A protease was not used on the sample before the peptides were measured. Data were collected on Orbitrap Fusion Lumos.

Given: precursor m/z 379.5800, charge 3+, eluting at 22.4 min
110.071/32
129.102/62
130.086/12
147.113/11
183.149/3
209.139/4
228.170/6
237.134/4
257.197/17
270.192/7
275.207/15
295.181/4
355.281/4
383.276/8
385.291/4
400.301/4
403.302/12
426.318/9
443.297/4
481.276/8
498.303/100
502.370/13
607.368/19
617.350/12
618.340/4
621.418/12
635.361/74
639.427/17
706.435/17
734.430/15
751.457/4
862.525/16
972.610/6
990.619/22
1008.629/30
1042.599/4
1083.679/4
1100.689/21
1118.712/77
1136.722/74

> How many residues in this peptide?
9 residues long.

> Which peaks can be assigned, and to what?
110.071 = imm H | 129.102 = y1-18 | 130.086 = y1-17 | 147.113 = y1 | 209.139 = internal-HV-28 | 228.170 = internal-VK | 237.134 = internal-HV | 257.197 = y2-18 | 270.192 = b2 | 275.207 = y2 | 355.281 = a3 | 383.276 = b3 | 385.291 = y3-18 | 403.302 = y3 | 481.276 = b4-17 | 498.303 = b4 | 502.370 = y4 | 607.368 = a5 | 617.350 = b5-18 | 618.340 = b5-17 | 635.361 = b5 | 639.427 = y5 | 706.435 = a6 | 734.430 = b6 | 862.525 = b7 | 972.610 = b8-18 | 990.619 = b8 | 1136.722 = prec

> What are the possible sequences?
- RLIDHVKKK, probability 99%

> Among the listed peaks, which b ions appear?
b2, b3, b4, b5, b6, b7 and b8.

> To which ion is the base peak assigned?
The peak at m/z 498.303 is b4: the first 4 residues (RLID), charge 1+.